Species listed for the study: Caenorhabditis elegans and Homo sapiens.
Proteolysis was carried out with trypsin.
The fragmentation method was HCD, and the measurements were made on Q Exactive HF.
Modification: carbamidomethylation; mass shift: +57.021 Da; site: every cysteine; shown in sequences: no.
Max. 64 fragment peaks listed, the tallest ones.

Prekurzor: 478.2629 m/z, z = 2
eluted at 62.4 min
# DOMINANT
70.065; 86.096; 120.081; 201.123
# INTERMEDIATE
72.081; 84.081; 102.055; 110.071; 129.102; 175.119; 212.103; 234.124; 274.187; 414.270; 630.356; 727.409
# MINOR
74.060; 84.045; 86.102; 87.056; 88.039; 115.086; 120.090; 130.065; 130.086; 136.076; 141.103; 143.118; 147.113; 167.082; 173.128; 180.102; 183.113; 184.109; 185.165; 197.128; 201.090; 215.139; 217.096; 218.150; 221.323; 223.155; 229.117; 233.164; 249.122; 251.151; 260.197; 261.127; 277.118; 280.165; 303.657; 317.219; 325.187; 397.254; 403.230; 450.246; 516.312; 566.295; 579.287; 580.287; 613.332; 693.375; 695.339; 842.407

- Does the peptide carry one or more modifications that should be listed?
  No reportable modification.

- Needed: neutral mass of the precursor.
  Taking the proton mass 1.00728 off the m/z and then multiplying by 2 gives 954.511 Da.

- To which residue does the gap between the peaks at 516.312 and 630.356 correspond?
  Delta = 114.044; match: asparagine (N) (residue mass 114.043).

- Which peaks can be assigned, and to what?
    175.119 y1+ +R
  274.187 y2+ +V
  403.230 y3+ +E
  516.312 y4+ +I
  630.356 y5+ +N
  727.409 y6+ +P
  229.117 b2+ +DL
  613.332 y5-NH3+
  88.039 a1+
  201.123 a2+
  184.109 internal-PN-CO
  212.103 internal-PN
  325.187 internal-LPN
  70.065 P immonium
  72.081 V immonium
  84.045 E-H2O immonium
  86.096 L/I immonium
  87.056 N immonium
  102.055 E immonium

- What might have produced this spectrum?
  1. DLPNIEVR: very strong, 99%

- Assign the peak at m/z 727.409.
  The signal at m/z 727.409 is annotated y6+: the last 6 residues (PNIEVR), charge 1+.

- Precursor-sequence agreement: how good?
  Calculation gives m/z 478.2640, hence an error of -2.3 ppm.

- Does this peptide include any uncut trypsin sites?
  There are none.

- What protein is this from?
  DNA (cytosine-5)-methyltransferase 1 (DNMT1, P26358, Homo sapiens), residues 1438 to 1445.